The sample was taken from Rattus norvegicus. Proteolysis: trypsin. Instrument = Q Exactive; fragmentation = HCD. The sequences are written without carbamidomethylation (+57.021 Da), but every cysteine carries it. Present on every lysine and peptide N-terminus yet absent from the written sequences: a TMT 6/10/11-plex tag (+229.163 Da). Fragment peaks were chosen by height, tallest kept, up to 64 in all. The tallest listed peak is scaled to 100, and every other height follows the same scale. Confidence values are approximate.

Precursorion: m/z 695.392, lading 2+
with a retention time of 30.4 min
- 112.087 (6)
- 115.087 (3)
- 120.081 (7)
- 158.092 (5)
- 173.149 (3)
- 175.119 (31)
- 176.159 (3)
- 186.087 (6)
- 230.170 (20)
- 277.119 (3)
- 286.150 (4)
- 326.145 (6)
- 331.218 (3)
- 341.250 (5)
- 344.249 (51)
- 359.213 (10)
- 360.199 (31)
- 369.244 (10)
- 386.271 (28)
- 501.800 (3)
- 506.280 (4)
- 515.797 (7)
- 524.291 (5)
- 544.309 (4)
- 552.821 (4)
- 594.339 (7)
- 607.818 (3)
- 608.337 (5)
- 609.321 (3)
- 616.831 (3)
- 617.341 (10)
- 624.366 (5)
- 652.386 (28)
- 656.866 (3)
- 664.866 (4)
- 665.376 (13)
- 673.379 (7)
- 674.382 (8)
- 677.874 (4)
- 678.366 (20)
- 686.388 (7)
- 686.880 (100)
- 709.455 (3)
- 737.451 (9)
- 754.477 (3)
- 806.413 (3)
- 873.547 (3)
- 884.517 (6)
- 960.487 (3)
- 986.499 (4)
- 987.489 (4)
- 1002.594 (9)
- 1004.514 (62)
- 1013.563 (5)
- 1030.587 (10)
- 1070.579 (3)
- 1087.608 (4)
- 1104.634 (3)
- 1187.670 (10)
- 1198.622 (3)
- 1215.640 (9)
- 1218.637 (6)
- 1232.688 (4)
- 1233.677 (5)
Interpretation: RPTGLFEGQR
Probability: 99%
Formula: C58[13C]4H101N18[15N]O17 | Calculated mass: 1388.7727 Da | Intensity explained: 59% | Bonds covered: 6 of 9 | Organism: Rattus norvegicus
Annotated peaks: 112.09 [immonium R-17], 120.08 [immonium F], 158.09 [y1-17], 175.12 [y1], 186.09 [internal GQ], 230.17 [cleaved tag], 277.12 [internal FE], 286.15 [y2-17], 360.20 [y3], 386.27 [b1], 515.80 [b7^2], 544.31 [b8^2], 608.34 [b9^2], 624.37 [b4-17], 686.39 [p-18^2], 686.88 [p-17^2], 737.45 [b5-17], 754.48 [b5], 806.41 [y7], 884.52 [b6-17], 986.50 [y9-18], 987.49 [y9-17], 1002.59 [a7], 1004.51 [y9], 1013.56 [b7-17], 1030.59 [b7], 1070.58 [b8-17], 1087.61 [b8]